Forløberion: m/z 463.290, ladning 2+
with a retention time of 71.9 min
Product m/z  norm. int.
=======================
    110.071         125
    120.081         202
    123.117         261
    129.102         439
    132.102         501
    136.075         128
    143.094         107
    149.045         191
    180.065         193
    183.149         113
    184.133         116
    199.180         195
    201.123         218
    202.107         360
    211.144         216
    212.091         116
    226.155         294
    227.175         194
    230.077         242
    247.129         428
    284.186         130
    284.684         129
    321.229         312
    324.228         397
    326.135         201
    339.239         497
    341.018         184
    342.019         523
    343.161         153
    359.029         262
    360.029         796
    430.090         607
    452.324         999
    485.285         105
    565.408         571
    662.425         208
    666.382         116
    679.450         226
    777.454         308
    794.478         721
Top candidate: KPLLLNDL (confidence 55%); else KPLLINDL (confidence 40%)
The I/L forms fit the peaks equally well.
Fragment matches (first sequence):
ion	m/z
b4	452.324
b7	794.478
b5	565.408
y1	132.102
b3	339.239
y2	247.129
internal PLL	324.228
b3-H2O	321.229
b7-NH3	777.454
b2	226.155
internal ND	230.077
b6	679.450
internal PL	211.144
b6-NH3	662.425
internal LL-CO	199.180
internal LL	227.175
y3-H2O	343.161
internal PLLLND	666.382
internal PL-CO	183.149

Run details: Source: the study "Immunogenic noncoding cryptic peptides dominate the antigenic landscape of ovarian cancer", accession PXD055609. Sample from Homo sapiens. Recorded for this sample: clinical group: metastatic ovarian cancer; extract: HLA class I immunopeptidome. Peptides analyzed as is, no protease digest. These are HCD spectra acquired on Orbitrap Eclipse.